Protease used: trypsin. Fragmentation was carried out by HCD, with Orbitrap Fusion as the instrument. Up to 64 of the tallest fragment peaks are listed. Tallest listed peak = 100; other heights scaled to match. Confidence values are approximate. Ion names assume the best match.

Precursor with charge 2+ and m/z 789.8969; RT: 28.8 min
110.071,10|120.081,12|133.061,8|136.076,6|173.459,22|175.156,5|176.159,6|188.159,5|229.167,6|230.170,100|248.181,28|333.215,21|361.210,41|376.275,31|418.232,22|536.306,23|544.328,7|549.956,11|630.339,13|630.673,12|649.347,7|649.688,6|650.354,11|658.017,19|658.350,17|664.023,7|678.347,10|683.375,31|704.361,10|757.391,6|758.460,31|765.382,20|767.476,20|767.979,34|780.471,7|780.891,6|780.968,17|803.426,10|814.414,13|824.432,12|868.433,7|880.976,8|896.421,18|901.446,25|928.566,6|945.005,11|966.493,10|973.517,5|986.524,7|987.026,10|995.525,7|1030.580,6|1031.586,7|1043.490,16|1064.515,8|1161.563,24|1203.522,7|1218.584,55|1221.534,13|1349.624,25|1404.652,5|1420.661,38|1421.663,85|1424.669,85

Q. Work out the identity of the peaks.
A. 376.275 = y(1), 536.306 = y(2), 683.375 = y(3), 814.414 = y(4), 901.446 = y(5), 1064.515 = y(6), 1161.563 = y(7), 1218.584 = y(8), 361.210 = b(1), 418.232 = b(2), 678.347 = b(4), 765.382 = b(5), 896.421 = b(6), 1043.490 = b(7), 1203.522 = b(8), 333.215 = a(1), 650.354 = a(4), 780.891 = p-H2O++, 120.081 = imm. F, 136.076 = imm. Y, 230.170 = cleaved tag

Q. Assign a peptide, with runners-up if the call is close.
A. (+229.16)-MGPYSMFC(+57.02)K(+229.16)
How sure: confident
Also possible: none found

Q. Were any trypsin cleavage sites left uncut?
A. Missed sites: 0.

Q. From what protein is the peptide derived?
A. Glutamine-dependent NAD(+) synthetase (NADSYN1, Q6IA69), residues 610 to 618.

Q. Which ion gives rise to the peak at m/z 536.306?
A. m/z 536.306 is labelled y(2), which refers to the last 2 residues (CK), charge 1+.

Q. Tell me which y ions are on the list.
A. y1, y2, y3, y4, y5, y6, y7 and y8.